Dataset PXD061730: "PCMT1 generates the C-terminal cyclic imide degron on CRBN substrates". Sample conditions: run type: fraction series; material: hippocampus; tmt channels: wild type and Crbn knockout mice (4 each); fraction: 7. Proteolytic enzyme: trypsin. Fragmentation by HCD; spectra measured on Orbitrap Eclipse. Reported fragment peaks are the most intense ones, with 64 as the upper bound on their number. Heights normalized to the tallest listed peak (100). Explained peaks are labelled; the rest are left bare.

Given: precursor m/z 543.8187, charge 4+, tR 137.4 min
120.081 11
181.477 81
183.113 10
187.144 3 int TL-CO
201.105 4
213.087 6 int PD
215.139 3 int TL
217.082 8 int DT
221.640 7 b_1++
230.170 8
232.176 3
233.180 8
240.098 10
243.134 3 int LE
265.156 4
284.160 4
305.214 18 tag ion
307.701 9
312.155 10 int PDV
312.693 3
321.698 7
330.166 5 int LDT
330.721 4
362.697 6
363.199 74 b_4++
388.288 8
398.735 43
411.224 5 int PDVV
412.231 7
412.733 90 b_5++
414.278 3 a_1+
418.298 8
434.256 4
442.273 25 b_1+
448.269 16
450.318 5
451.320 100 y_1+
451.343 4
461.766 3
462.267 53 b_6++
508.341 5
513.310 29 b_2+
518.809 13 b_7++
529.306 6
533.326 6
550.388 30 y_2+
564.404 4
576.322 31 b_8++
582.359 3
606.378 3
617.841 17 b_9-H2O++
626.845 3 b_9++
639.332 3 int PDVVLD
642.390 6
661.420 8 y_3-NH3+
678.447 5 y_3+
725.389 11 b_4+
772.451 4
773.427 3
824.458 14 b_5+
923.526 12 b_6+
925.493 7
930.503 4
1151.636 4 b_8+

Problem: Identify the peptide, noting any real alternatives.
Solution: (tmtpro)-HAPDVVLDTLEQVK(tmtpro) (prob. 99%)

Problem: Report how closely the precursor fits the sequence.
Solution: The calculated value is m/z 543.8185, and the resulting error is +0.5 ppm.

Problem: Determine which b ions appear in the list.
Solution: b1, b2, b4, b5, b6, b7, b8 and b9.